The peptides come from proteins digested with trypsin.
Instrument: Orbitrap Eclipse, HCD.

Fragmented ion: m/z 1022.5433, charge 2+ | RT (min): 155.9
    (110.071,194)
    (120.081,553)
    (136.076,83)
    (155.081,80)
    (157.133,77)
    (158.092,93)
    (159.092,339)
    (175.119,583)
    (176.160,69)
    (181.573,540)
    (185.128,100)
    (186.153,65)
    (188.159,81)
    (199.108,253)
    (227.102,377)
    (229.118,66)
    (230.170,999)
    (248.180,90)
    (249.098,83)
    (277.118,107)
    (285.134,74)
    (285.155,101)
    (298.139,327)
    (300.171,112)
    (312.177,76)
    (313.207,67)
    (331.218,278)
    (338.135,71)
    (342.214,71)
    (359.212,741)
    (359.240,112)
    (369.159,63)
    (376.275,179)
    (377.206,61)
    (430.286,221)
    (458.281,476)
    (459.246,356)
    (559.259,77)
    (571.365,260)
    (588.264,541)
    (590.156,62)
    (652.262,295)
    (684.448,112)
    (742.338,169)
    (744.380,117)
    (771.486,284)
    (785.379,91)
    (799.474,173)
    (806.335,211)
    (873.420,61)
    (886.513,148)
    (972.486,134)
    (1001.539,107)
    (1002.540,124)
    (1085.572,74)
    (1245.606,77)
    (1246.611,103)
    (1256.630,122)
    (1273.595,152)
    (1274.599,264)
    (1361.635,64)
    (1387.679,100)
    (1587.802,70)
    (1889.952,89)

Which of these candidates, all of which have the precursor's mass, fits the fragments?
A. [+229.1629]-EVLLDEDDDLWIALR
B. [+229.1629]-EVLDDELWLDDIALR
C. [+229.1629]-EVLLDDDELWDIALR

Answer: A
Matching b and y ions: 12 for A, 6 for B and 9 for C.

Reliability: 0.99
What each peak is:
| m/z | ion |
|---|---|
| 158.092 | y1-NH3 |
| 159.092 | imm(W) |
| 175.119 | y1 |
| 230.170 | cleaved tag |
| 331.218 | a1 |
| 342.214 | y3-NH3 |
| 359.212 | b1 |
| 359.240 | y3 |
| 430.286 | a2 |
| 458.281 | b2 |
| 571.365 | b3 |
| 684.448 | b4 |
| 771.486 | y6 |
| 799.474 | b5 |
| 886.513 | y7 |
| 1001.539 | y8 |
| 1002.540 | y8 isotope |
| 1245.606 | y10 |
| 1246.611 | y10 isotope |
| 1273.595 | b9 |